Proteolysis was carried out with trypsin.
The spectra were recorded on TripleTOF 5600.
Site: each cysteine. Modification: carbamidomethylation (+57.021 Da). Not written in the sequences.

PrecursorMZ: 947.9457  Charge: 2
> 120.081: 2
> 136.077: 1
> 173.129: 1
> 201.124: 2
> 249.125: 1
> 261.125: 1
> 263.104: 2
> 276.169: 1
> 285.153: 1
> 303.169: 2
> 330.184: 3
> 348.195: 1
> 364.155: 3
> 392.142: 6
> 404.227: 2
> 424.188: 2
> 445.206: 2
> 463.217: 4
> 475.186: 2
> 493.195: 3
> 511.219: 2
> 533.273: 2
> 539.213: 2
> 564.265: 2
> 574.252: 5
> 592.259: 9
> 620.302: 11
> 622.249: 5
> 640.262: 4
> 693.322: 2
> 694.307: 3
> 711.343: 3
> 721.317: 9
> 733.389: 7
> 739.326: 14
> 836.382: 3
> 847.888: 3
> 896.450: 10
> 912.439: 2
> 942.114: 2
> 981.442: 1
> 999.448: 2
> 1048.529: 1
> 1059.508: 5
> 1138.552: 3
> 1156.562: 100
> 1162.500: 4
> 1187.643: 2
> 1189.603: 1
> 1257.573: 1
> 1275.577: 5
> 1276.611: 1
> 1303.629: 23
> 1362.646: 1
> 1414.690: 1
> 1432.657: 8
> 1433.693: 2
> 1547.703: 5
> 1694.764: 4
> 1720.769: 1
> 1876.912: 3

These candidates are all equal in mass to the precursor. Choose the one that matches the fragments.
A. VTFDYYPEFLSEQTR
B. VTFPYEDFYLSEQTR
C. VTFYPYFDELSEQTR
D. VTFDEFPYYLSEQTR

D, namely VTFDEFPYYLSEQTR. The number of matched b and y ions is 16 for A, 16 for B, 14 for C and 24 for D.

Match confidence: 0.99
Explained peaks:
  120.081 imm. F
  136.077 imm. Y
  173.129 a2
  201.124 b2
  249.125 internal-TF
  261.125 internal-PY
  263.104 internal-FD
  276.169 y2
  330.184 b3-H2O
  348.195 b3
  404.227 y3
  424.188 internal-PYY
  445.206 b4-H2O
  463.217 b4
  493.195 internal-TFDE
  533.273 y4
  539.213 internal-FDEF
  564.265 a5
  574.252 b5-H2O
  592.259 b5
  620.302 y5
  721.317 b6-H2O
  733.389 y6
  739.326 b6
  836.382 b7
  847.888 y13++
  896.450 y7
  981.442 b8-H2O
  999.448 b8
  1059.508 y8
  1138.552 y9-H2O
  1156.562 y9
  1162.500 b9
  1257.573 b10-H2O
  1275.577 b10
  1303.629 y10
  1362.646 b11
  1414.690 y11-H2O
  1432.657 y11
  1547.703 y12
  1694.764 y13
  1720.769 b14